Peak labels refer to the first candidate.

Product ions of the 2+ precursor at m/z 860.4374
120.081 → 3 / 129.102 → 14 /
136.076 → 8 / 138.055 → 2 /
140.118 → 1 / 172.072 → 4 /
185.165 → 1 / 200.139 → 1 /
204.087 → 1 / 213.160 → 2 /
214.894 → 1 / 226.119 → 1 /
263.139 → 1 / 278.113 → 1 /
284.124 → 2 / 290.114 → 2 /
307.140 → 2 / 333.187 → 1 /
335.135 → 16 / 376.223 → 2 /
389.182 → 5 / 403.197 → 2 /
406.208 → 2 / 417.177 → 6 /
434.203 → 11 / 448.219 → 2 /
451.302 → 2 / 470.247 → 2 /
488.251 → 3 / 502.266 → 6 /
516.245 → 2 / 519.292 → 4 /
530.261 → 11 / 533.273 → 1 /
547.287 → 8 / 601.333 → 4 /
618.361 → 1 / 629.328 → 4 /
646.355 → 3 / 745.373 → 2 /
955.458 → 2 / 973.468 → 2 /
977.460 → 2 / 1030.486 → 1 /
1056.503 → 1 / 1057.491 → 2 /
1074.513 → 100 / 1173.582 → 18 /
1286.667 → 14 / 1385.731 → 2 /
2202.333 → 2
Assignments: [(333.187, "y3"), (470.247, "y4"), (745.373, "y6"), (977.460, "y8"), (1074.513, "y9"), (1173.582, "y10"), (1286.667, "y11"), (1385.731, "y12"), (172.072, "b2"), (335.135, "b3"), (434.203, "b4"), (547.287, "b5"), (646.355, "b6"), (1056.503, "y9-18"), (1057.491, "y9-17"), (417.177, "b4-17"), (530.261, "b5-17"), (629.328, "b6-17"), (307.140, "a3"), (406.208, "a4"), (519.292, "a5"), (618.361, "a6"), (185.165, "int(VL-28)"), (213.160, "int(VL)"), (263.139, "int(YV)"), (278.113, "int(NY)"), (376.223, "int(YVL)"), (120.081, "imm. F"), (136.076, "imm. Y")]
What it could be:
- GNYVLVPTMFQHGRT - 98%
Modified residues: none
Monoisotopic mass: 1718.8563 Da
Matched intensity: 80%
Bonds covered: 9 of 14
From protein: Calpain-6 (CAPN6, Q9Y6Q1)
Position in protein: 465-479
Precursor neutral mass: 1718.860 Da

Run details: Species listed for the study: Homo sapiens and Human immunodeficiency virus 1. Sample details: strain: CD4.221-C*12:02; material: B lymphoblastoid cells; treatment: HIV-1 NL4-3 PolV472A infection; genotype: virus Pol V472A mutant; time: 3 days post infection; extract: HLA class I peptides (W6/32 immunoprecipitation); fraction: even fraction pool. Measurement was carried out with no protease digestion. Acquired on Q Exactive HF.